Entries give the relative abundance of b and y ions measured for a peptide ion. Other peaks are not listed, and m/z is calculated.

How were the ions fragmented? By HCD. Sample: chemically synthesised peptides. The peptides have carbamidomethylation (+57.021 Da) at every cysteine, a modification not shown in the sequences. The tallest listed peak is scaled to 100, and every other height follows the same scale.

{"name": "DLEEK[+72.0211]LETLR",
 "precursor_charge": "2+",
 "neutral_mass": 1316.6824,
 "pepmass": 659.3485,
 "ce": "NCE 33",
 "ms2": [[175.119,24.7,"y1"],[229.118,54.3,"b2"],[288.203,13.7,"y2"],[358.161,17.9,"b3"],[389.251,46.5,"y3"],[416.250,8.2,"y6++"],[480.772,1.0,"y7++"],[487.203,7.4,"b4"],[518.293,69.4,"y4"],[572.293,2.6,"b9++"],[631.377,100.0,"y5"],[687.320,5.6,"b5"],[800.404,1.3,"b6"],[831.493,77.9,"y6"],[960.536,97.7,"y7"],[1089.579,92.0,"y8"]]}

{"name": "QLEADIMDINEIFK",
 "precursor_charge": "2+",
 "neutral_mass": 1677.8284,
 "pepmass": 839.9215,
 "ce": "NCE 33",
 "ms2": [[147.113,100.0,"y1"],[242.150,66.8,"b2"],[294.181,48.1,"y2"],[371.193,42.1,"b3"],[650.351,59.6,"y5"],[763.435,25.2,"y6"],[878.462,53.8,"y7"],[1009.502,87.8,"y8"],[1122.586,63.3,"y9"],[1437.693,26.1,"y12"]]}

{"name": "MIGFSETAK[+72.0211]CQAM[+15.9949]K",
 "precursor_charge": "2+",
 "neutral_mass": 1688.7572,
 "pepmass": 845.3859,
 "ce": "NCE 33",
 "ms2": [[147.113,33.8,"y1"],[245.132,100.0,"b2"],[302.153,73.7,"b3"],[365.185,25.9,"y3"]]}

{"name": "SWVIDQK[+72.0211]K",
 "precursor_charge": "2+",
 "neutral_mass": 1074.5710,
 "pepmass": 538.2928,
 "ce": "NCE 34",
 "ms2": [[147.113,15.0,"y1"],[274.119,100.0,"b2"],[347.229,36.1,"y2"],[373.187,13.1,"b3"],[475.287,12.4,"y3"],[486.271,1.2,"b4"],[590.314,38.1,"y4"],[703.398,59.3,"y5"],[802.467,69.3,"y6"]]}

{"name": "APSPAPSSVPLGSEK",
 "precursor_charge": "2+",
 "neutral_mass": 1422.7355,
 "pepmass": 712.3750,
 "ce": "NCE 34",
 "ms2": [[147.113,39.3,"y1"],[169.097,41.3,"b2"],[256.129,43.2,"b3"],[353.182,29.0,"b4"],[420.209,10.9,"y4"],[424.219,16.1,"b5"],[500.769,39.9,"y10++"],[584.814,12.5,"y12++"],[630.346,92.7,"y6"],[676.856,10.3,"y14++"],[794.404,8.0,"b9"],[903.478,24.3,"y9"],[1000.531,100.0,"y10"],[1168.621,31.7,"y12"],[1255.653,23.9,"y13"]]}

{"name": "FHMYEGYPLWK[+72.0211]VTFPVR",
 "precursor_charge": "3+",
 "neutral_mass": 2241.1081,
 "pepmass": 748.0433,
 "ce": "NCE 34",
 "ms2": [[143.071,13.2,"b2++"],[175.119,36.2,"y1"],[274.187,3.5,"y2"],[285.135,26.8,"b2"],[371.240,37.9,"y3"],[416.175,23.4,"b3"],[513.213,3.7,"b8++"],[518.309,37.3,"y4"],[552.814,6.5,"y8++"],[579.238,6.7,"b4"],[619.356,81.8,"y5"],[708.281,8.6,"b5"],[718.425,100.0,"y6"],[765.302,20.4,"b6"],[918.541,64.6,"y7"],[928.366,82.6,"b7"],[1025.419,7.0,"b8"],[1034.505,42.3,"b16++"],[1104.620,64.0,"y8"],[1138.503,26.0,"b9"],[1217.704,5.8,"y9"],[1314.757,8.4,"y10"],[1324.582,11.7,"b10"]]}